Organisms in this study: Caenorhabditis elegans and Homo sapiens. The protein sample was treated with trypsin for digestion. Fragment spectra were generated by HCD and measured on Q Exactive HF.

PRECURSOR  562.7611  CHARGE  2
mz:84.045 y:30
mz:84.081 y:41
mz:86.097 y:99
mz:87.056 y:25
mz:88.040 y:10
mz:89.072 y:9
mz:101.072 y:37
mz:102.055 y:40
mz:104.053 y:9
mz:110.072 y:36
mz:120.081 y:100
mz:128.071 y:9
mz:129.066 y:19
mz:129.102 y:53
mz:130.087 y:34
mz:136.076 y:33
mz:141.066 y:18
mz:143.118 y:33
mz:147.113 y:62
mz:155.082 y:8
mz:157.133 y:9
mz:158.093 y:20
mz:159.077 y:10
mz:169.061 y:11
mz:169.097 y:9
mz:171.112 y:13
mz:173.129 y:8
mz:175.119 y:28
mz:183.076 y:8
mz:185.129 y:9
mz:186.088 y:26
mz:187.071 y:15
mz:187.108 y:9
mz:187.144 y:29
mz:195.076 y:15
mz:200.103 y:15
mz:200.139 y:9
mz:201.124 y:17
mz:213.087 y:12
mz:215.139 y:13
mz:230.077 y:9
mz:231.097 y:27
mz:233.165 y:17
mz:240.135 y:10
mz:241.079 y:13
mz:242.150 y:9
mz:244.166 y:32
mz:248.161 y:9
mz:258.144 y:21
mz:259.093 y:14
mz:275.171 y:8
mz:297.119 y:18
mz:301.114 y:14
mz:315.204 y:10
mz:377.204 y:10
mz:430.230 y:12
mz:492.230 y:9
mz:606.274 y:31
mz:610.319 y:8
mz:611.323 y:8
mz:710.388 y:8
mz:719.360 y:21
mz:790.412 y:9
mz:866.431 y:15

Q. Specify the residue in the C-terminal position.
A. Lysine (K).

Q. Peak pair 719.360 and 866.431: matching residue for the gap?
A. The gap comes to 147.071. The residue that fits is phenylalanine (F), residue mass 147.068.

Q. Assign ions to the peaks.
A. imm F = 120.081; imm L/I = 86.097; y1 = 147.113; y1-H2O = 129.102; imm K-NH3 = 84.081; a1 = 102.055; y1-NH3 = 130.087; y5 = 606.274; imm E-H2O = 84.045; a2 = 231.097; imm N = 87.056; y6 = 719.360; y2-H2O = 258.144; y7 = 866.431; b2 = 259.093; b2-H2O = 241.079; y3 = 377.204; imm D = 88.040; y4 = 492.230

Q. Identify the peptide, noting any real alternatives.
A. EEFLNDTEK
Match confidence: very strong
Lower-ranked matches: none close

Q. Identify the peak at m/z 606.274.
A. Peak at m/z 606.274, assigned y5: the last 5 residues (NDTEK), charge 1+.

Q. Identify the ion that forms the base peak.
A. m/z 120.081, ion imm F, the immonium ion of phenylalanine.

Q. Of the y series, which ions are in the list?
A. y1, y3, y4, y5, y6 and y7.